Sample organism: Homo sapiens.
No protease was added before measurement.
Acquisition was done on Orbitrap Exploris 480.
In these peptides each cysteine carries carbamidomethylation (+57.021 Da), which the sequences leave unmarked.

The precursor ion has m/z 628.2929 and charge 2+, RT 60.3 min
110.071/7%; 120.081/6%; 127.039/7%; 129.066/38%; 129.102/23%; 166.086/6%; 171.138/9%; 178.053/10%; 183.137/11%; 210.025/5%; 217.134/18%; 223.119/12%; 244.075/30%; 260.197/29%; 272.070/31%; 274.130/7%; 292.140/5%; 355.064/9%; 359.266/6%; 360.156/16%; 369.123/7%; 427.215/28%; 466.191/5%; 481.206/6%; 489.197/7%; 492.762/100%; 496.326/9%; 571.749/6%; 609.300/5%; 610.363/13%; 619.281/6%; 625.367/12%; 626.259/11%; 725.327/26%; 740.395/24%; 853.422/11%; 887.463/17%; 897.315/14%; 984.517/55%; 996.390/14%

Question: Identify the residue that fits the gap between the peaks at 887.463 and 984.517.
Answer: The gap comes to 97.054. The residue that fits is proline (P), residue mass 97.053.

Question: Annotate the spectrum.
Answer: y2+ (260.197), y3+ (359.266), y4+ (496.326), y5+ (625.367), y6+ (740.395), y7+ (887.463), y8+ (984.517), y8++ (492.762), b2+ (272.070), b3+ (369.123), b7+ (897.315), b8+ (996.390), a2+ (244.075), internal PFD (360.156), internal DEHV (481.206), internal PFDE (489.197), internal PFDEH (626.259), internal PFDEHV (725.327), imm H (110.071), imm F (120.081)

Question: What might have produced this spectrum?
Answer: [-17.0265]-QCPFDEHVKL
Confidence in the match: firm
Other candidates: n/a

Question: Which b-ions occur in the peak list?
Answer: b2, b3, b7 and b8.

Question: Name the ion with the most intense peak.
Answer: What appears at m/z 492.762 is y8++, namely the last 8 residues (PFDEHVKL), charge 2+.

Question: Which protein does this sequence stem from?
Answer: Albumin (ALB, P02769, Bos taurus), residues 57 to 66.

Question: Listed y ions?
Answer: y2, y3, y4, y5, y6, y7 and y8.